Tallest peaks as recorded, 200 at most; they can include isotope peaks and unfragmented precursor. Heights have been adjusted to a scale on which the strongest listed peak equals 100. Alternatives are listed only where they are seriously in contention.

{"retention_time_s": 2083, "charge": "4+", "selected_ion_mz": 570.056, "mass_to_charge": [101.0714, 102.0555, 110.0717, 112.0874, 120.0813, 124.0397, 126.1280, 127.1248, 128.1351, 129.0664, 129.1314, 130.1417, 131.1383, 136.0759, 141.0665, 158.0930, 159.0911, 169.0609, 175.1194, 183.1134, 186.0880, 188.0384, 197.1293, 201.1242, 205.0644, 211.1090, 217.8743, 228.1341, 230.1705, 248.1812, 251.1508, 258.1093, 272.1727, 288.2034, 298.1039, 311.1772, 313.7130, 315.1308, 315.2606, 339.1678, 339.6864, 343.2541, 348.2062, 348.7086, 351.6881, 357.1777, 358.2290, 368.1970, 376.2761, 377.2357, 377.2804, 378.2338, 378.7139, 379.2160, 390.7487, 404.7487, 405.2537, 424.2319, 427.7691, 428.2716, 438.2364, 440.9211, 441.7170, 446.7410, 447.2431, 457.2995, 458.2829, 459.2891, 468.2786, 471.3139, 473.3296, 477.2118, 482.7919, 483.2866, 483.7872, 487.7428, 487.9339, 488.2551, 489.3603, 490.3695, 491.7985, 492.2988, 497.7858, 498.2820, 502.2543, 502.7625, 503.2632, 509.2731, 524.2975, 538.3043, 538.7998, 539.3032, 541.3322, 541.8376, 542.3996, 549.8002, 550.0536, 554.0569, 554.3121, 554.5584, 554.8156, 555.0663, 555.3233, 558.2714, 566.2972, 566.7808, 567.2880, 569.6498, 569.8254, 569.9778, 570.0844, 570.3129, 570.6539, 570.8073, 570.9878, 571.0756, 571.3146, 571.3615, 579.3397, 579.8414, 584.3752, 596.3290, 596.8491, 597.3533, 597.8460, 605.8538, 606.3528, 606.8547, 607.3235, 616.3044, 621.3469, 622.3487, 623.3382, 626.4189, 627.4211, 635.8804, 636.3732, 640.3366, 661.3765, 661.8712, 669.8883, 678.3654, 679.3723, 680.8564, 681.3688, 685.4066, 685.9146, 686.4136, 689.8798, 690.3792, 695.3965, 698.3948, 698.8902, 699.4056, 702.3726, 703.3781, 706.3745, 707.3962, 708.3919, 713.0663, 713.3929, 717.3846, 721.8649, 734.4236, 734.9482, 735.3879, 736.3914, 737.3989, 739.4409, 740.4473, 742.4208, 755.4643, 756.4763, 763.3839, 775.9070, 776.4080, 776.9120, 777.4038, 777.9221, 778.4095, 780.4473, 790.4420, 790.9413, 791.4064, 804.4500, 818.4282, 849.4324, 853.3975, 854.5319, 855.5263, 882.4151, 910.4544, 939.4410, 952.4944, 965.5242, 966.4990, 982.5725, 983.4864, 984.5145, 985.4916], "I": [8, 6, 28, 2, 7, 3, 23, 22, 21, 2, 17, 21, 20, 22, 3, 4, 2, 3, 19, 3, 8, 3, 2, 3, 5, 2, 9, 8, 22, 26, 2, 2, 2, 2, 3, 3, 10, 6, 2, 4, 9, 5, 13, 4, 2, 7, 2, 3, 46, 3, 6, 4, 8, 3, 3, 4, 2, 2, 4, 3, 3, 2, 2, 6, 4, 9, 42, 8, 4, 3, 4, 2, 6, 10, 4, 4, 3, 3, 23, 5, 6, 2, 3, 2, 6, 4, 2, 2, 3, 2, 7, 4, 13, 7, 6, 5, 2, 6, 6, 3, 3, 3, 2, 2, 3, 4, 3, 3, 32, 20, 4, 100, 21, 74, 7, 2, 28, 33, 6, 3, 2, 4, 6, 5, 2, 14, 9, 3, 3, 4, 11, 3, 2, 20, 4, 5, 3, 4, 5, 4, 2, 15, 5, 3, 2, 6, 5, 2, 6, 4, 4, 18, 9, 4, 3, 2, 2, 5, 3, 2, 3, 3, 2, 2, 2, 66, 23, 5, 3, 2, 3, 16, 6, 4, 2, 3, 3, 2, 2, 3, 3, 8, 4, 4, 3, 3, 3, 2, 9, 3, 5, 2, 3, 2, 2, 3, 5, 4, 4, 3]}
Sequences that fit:
1. [+229.1629]-LDYGGM[+15.9949]GQEVQVEHIK[+229.1629]: very high, 99%
Modifications: a TMT 6/10/11-plex tag on the N-terminus, oxidation on M6 and a TMT 6/10/11-plex tag on K16; Formula: C94[13C]8H163N23[15N]2O31S; Bond coverage: 15 of 15; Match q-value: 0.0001; Protein match: Carboxymethylenebutenolidase homolog (Cmbl, Q7TP52)
Fragment annotation:
376.28  y1 +K[+229.1629]
489.36  y2 +I
626.42  y3 +H
313.71  y3^2+
755.46  y4 +E
378.23  y4^2+
854.53  y5 +V
427.77  y5^2+
491.80  y6^2+ +Q
541.33  y7^2+ +V
605.85  y8^2+ +E
669.89  y9^2+ +Q
698.39  y10^2+ +G
343.25  b1 +[+229.1629]-L
458.28  b2 +D
621.35  b3 +Y
678.37  b4 +G
735.39  b5 +G
882.42  b6 +M[+15.9949]
939.44  b7 +G
482.79  y6-18^2+
483.29  y6-17^2+
596.85  y8-18^2+
661.38  y9-17^2+
689.88  y10-17^2+
717.38  b5-18
818.43  b6-64
315.26  a1
707.40  a5
554.06  p-64^4+
158.09  internal-GQ-28
186.09  internal-GQ
205.06  internal-GM[+15.9949]
228.13  internal-VQ
251.15  internal-HI
258.11  internal-QE
315.13  internal-GQE
339.17  internal-QEV-18
357.18  internal-QEV
101.07  immonium Q
102.06  immonium E
110.07  immonium H
136.08  immonium Y
230.17  tag ion
126.13  reporter
127.12  reporter
128.14  reporter
129.13  reporter
130.14  reporter
131.14  reporter
377.28  y1 iso1
428.27  y5^2+ iso1
459.29  b2 iso1
483.79  y6-17^2+ iso1
492.30  y6^2+ iso1
541.84  y7^2+ iso1
554.31  p-64^4+ iso1
554.56  p-64^4+ iso2
597.35  y8-18^2+ iso1
606.35  y8^2+ iso1
606.85  y8^2+ iso2
622.35  b3 iso1
627.42  y3 iso1
679.37  b4 iso1
690.38  y10-17^2+ iso1
698.89  y10^2+ iso1
736.39  b5 iso1
737.40  b5 iso2

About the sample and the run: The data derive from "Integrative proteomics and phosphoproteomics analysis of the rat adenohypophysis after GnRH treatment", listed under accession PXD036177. The sample derives from Rattus norvegicus. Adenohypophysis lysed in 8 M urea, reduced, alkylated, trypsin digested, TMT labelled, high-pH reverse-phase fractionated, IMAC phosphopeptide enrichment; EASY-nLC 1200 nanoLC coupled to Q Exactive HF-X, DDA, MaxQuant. Protease for the digest: trypsin. The fragments were produced by HCD.